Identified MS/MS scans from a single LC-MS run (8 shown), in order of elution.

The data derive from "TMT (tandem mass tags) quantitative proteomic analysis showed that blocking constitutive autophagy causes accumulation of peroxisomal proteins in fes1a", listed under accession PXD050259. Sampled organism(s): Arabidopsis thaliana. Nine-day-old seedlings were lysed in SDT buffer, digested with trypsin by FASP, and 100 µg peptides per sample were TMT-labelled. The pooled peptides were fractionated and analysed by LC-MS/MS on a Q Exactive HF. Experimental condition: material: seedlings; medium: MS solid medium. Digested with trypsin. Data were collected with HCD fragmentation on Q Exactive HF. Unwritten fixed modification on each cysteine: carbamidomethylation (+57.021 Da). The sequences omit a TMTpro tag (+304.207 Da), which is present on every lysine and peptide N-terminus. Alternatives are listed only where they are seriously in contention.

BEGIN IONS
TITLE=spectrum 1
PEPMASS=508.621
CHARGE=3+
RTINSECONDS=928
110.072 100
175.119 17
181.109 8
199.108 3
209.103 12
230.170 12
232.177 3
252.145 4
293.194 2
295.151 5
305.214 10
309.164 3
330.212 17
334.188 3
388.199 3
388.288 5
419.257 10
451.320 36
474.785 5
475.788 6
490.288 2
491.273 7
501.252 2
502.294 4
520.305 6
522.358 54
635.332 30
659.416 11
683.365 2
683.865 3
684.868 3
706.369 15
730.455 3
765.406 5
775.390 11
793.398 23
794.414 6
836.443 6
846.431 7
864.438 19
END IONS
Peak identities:
  110.072 Imm-H
  181.109 int. AH-28
  209.103 int. AH
  305.214 cleaved tag
  330.212 y3^2+
  419.257 b1
  451.320 y1
  501.252 b7^2+
  502.294 b2-18
  520.305 b2
  522.358 y2
  635.332 b3
  659.416 y3
  706.369 b4
  730.455 y4
  765.406 a5
  775.390 b5-18
  793.398 b5
  836.443 a6
  846.431 b6-18
  864.438 b6
ID: NTDASAHAK selected as M+1 99%

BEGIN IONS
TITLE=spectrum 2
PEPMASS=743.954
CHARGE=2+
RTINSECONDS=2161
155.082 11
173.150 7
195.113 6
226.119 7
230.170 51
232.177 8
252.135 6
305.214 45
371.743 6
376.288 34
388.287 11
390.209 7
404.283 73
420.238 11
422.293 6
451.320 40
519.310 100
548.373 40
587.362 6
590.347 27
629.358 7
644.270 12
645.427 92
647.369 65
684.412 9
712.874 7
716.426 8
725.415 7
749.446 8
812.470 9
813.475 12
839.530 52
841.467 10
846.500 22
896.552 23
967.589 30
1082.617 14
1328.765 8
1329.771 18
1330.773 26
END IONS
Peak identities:
  305.214 cleaved tag
  371.743 y4^2+
  451.320 y1
  548.373 y2
  629.358 b4-18
  645.427 y3
  647.369 b4
  813.475 a6
  839.530 y5
  841.467 b6
ID: APSSPPPPK selected as M+1 99%

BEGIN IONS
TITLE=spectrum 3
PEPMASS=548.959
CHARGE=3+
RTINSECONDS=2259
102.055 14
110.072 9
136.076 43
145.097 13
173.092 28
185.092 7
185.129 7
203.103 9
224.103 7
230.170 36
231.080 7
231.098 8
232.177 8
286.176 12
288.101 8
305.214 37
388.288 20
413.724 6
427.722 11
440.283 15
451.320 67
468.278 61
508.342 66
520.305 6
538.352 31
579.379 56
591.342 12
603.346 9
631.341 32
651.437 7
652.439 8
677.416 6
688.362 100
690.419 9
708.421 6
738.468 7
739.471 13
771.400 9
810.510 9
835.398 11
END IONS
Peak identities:
  102.055 Imm-E
  136.076 Imm-Y
  203.103 int. TE-28
  231.098 int. TE
  305.214 cleaved tag
  440.283 a1
  451.320 y1
  468.278 b1
  508.342 y2
  579.379 y3
  603.346 a2
  631.341 b2
  688.362 b3
  708.421 y4
  771.400 b4-64
  835.398 b4
ID: YYGM(+15.99)TEAGK selected as M+1 99%

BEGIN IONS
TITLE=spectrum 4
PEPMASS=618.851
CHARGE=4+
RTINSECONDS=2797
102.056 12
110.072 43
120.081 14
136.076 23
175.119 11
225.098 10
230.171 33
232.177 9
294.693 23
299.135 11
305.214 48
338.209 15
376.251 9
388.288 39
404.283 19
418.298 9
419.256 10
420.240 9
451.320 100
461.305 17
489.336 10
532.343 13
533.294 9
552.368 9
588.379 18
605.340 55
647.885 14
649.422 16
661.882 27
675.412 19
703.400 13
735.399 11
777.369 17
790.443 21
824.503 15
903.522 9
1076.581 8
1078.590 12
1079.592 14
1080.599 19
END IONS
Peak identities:
  102.056 Imm-E
  110.072 Imm-H
  225.098 int. SH
  294.693 y2^2+
  305.214 cleaved tag
  338.209 y3^2+
  419.256 b1
  451.320 y1
  588.379 y2
  605.340 b5^2+
  661.882 b6^2+
  675.412 y3
  735.399 b7^2+
  777.369 b4
  790.443 y4
  903.522 y5
ID: NNEDKIM(+15.99)VLDSHK selected as M+1 99%

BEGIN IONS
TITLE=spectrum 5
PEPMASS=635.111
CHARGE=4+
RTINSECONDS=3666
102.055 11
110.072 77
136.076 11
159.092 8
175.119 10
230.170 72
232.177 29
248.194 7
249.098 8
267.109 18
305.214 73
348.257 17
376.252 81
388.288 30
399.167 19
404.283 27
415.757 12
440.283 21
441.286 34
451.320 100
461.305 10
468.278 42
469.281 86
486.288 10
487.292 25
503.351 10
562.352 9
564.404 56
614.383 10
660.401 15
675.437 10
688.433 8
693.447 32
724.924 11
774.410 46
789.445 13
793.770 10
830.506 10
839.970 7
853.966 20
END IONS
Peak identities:
  102.055 Imm-E
  110.072 Imm-H
  159.092 Imm-W
  249.098 int. EH-18
  267.109 int. EH
  305.214 cleaved tag
  348.257 a1
  376.252 b1
  399.167 int. PWD
  415.757 y4^2+
  451.320 y1
  562.352 int. KE
  564.404 y2
  660.401 b6^2+
  675.437 y3-18
  693.447 y3
  724.924 b7^2+
  774.410 b4
  789.445 b8^2+
  830.506 y4
  853.966 b9^2+
ID: APWDIKEEEHEIK selected as M+1 99%

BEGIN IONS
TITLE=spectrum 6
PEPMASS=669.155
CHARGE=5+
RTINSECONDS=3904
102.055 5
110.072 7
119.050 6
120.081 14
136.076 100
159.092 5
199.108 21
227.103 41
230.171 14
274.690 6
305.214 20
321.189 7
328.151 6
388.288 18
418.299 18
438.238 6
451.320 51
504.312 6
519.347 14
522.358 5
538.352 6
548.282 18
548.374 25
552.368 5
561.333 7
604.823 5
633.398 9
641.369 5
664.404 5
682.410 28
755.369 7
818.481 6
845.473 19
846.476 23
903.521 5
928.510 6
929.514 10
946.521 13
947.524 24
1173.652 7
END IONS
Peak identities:
  110.072 Imm-H
  120.081 Imm-F
  136.076 Imm-Y
  274.690 y2^2+
  305.214 cleaved tag
  321.189 b4^2+
  438.238 b6^2+
  451.320 y1
  504.312 b3
  548.282 b8^2+
  548.374 y2
  604.823 b9^2+
  641.369 b4
  755.369 b12^2+
ID: GAAHFSYGIADDLDDTKYQDPK selected as M+2 90%

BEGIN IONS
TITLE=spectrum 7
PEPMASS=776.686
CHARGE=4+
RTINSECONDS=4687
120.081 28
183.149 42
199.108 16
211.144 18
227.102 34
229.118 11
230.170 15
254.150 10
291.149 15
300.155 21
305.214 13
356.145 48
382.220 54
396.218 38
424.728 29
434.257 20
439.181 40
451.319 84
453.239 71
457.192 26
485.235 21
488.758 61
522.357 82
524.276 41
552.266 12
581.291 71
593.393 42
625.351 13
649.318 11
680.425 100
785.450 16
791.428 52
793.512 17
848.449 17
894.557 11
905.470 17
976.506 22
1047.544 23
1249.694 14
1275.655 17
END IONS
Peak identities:
  183.149 int. PI-28
  199.108 int. PE-28
  211.144 int. PI
  227.102 int. PE
  229.118 int. LD
  254.150 int. GVP
  300.155 int. ALD
  305.214 cleaved tag
  356.145 int. PEE
  434.257 b1
  451.319 y1
  457.192 int. PEET
  522.357 y2
  581.291 b2
  593.393 y3
  625.351 y9^2+
  680.425 y4
  791.428 b4
  793.512 y5
  848.449 b5
  894.557 y6
  905.470 b6
  976.506 b7
  1047.544 b8
  1249.694 y9
  1275.655 b10
ID: EM(+15.99)PIGGAALDLVGVPLPEETISAAK selected as M+1 99%

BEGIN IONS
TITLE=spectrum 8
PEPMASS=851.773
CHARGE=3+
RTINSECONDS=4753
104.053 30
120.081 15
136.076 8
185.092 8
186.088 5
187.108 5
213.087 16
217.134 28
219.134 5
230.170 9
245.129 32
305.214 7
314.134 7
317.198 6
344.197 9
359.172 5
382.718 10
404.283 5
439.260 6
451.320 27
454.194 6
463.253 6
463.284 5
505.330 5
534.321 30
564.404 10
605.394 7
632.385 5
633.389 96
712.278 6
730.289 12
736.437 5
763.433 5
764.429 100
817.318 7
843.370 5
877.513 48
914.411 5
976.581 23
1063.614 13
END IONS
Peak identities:
  104.053 Imm-M
  120.081 Imm-F
  185.092 int. SP
  186.088 int. AN
  187.108 int. VS
  217.134 int. PF-28
  219.134 y2
  245.129 int. PF
  305.214 cleaved tag
  314.134 int. PTD
  344.197 int. VML
  359.172 int. NPF
  463.253 y4
  463.284 b2
  534.321 b3
  605.394 a4
  633.389 b4
  736.437 a5
  764.429 b5
  877.513 b6
  976.581 b7
  1063.614 b8
ID: GTAVMLVSPTDGTEEIANPFVT 90%